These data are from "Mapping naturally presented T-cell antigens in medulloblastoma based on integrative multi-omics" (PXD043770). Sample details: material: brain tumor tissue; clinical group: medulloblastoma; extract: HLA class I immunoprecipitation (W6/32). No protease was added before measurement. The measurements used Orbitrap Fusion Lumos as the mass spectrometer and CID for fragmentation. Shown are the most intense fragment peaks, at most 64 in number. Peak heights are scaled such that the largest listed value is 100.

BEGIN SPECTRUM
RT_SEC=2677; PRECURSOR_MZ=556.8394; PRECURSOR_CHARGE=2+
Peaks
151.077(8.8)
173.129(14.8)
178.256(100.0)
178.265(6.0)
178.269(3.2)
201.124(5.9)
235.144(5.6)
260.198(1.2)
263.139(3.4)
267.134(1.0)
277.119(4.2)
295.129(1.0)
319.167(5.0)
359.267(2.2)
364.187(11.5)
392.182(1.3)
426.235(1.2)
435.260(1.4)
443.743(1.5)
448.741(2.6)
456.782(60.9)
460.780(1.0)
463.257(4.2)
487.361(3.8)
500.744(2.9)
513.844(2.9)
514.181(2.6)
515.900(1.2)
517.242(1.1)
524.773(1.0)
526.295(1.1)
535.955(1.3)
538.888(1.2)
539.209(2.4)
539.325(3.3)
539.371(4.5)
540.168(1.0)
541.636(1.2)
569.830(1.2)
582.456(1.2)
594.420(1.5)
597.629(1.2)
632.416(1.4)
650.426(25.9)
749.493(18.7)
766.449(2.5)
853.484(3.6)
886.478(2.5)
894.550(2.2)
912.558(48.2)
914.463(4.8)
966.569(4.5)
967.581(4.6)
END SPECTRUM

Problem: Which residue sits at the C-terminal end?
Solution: Lysine (K)

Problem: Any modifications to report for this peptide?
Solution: The answer is no.

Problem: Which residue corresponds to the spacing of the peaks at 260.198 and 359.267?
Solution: A gap of 99.069 fits valine (V), residue mass 99.068.

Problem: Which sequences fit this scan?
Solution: SIYVYKVLK - 0.99

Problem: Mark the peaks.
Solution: y2 (260.198) | y3 (359.267) | y4 (487.361) | y5 (650.426) | y6 (749.493) | y7 (912.558) | y7^2+ (456.782) | b2 (201.124) | b3 (364.187) | b4 (463.257) | b7 (853.484) | b8 (966.569) | a2 (173.129) | a4 (435.260) | internal-YV-28 (235.144) | internal-YV (263.139) | b8 isotope (967.581)

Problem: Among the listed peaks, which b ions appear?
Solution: b2, b3, b4, b7 and b8.

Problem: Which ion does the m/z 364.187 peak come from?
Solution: m/z 364.187 is identified as b3, representing the first 3 residues (SIY), charge 1+.

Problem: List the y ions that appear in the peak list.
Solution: y2, y3, y4, y5, y6 and y7.

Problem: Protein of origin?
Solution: Histone H2B type 3-B (H2BC26, Q8N257), residues 39 to 47 (shared; other genes: 6).